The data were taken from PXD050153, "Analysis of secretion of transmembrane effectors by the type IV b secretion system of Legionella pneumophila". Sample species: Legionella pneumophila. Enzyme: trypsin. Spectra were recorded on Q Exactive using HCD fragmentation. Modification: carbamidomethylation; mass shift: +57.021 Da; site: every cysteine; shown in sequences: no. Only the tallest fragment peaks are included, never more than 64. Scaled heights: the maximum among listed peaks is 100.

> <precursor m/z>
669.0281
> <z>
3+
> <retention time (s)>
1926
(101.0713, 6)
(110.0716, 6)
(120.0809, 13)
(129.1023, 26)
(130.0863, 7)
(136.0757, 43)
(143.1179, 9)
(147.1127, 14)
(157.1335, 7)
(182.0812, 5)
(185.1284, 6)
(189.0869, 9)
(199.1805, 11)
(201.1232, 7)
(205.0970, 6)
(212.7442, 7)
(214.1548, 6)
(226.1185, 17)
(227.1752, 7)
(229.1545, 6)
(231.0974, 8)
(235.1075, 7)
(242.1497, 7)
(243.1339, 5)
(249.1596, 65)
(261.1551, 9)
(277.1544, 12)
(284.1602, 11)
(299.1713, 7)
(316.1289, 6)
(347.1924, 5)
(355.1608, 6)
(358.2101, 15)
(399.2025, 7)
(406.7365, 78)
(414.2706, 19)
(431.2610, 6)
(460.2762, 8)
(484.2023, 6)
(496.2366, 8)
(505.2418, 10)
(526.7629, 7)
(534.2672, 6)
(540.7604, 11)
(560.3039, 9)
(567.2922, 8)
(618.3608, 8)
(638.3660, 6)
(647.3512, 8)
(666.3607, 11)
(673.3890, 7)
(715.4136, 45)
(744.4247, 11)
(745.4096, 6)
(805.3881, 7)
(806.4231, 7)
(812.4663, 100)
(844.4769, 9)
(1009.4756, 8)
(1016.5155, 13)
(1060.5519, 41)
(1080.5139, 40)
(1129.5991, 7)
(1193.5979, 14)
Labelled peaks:
147.1127 → y1
414.2706 → y4
618.3608 → y6
715.4136 → y7
358.2101 → y7(2+)
812.4663 → y8
406.7365 → y8(2+)
534.2672 → b5
647.3512 → b6
1009.4756 → b10
505.2418 → b10(2+)
1080.5139 → b11
540.7604 → b11(2+)
1193.5979 → b12
129.1023 → y1-H2O
130.0863 → y1-NH3
229.1545 → y2-NH3
496.2366 → b10-H2O(2+)
1016.5155 → b11-CH4SO
1129.5991 → b12-CH4SO
143.1179 → a2
157.1335 → int(AL-CO)
185.1284 → int(AL)
205.0970 → int(GF)
242.1497 → int(GAL)
399.2025 → int(PPGF)
567.2922 → int(PPGFPA)
110.0716 → immonium H
120.0809 → immonium F
Putative peptide: IGPEHIM[+15.9949]ASGALPPGFPAVK - strong
Calculated monoisotopic mass: 2004.0503 Da
Share of listed intensity explained: 56%
Bond coverage: 9 of 19
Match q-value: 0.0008
Measured neutral mass: 2004.062 Da